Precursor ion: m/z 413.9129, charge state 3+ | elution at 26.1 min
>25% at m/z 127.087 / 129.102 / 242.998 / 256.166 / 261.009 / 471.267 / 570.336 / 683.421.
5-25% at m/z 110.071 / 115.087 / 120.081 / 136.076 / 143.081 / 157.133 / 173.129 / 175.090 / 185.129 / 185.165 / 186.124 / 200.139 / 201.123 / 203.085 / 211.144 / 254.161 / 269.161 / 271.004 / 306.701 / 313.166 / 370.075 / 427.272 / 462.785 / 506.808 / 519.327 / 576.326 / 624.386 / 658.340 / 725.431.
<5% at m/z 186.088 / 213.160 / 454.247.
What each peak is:
ion	m/z
Imm-H	110.071
a2	175.090
b2	203.085
y2	269.161
y8²⁺	427.272
y9²⁺	462.785
y10²⁺	519.327
y6	624.386
y7	725.431
Assignment: AMLAKTAGVKHL
Confidence in the match: 99%
Modifications: none
Calculated monoisotopic mass: 1238.7169 Da
Bonds covered: 6 of 11
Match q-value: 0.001
Neutral mass: 1238.717 Da
Apparently also in the isolation window: AALVPRQA, 2+, precursor 413.25. Ions: b2 143.081, b3 256.166, y4 471.267, y5 570.336, y6 683.421

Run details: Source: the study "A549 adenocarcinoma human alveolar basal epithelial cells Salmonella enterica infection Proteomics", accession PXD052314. Species listed for the study: Escherichia coli and Homo sapiens. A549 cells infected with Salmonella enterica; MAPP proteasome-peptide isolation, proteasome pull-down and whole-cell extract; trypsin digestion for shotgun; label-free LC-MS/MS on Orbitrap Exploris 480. Conditions of this sample: strain: A549; material: cells. The peptides were not produced by a protease digestion step. MS/MS on Orbitrap Exploris 480, fragmentation by HCD.